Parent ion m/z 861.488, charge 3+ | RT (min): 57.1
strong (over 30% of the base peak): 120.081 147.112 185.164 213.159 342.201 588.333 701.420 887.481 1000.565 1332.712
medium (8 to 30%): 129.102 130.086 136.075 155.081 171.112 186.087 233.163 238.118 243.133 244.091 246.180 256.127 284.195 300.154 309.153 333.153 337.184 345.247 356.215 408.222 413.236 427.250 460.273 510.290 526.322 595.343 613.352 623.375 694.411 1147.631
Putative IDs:
- VLELASVLAGPTVGQFLGELGADVVK (prob. 0.99)
Monoisotopic mass: 2581.4367 Da | Backbone bonds with an ion: 14 of 25 | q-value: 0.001 | Measured neutral mass: 2581.442 Da
Peak identities: {"120.081": "imm. F", "129.102": "y1-H2O", "130.086": "y1-NH3", "147.112": "y1", "155.081": "internal GP", "171.112": "internal LG", "185.164": "a2", "186.087": "internal GQ", "213.159": "b2", "238.118": "internal GPT-H2O", "243.133": "internal LE", "244.091": "internal GAD", "246.180": "y2", "256.127": "internal GPT", "284.195": "internal VLA", "300.154": "internal LGE", "333.153": "internal GQF", "342.201": "b3", "345.247": "y3", "356.215": "internal LEL", "413.236": "internal LGEL", "460.273": "y4", "526.322": "b5", "588.333": "y6", "595.343": "b6-H2O", "613.352": "b6", "694.411": "b7-H2O", "701.420": "y7", "887.481": "y9", "1000.565": "y10", "1147.631": "y11", "1332.712": "y13"}

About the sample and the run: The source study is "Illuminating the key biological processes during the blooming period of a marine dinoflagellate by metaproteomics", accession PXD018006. Taxonomy: Prorocentrum donghaiense. Sample conditions: material: cells (field phytoplankton); setting: coastal sea, dinoflagellate bloom area; extract: tryptic peptides, high-pH reversed-phase fraction. Proteins were cut into peptides with trypsin. Recorded with HCD fragmentation (instrument: Q Exactive HF).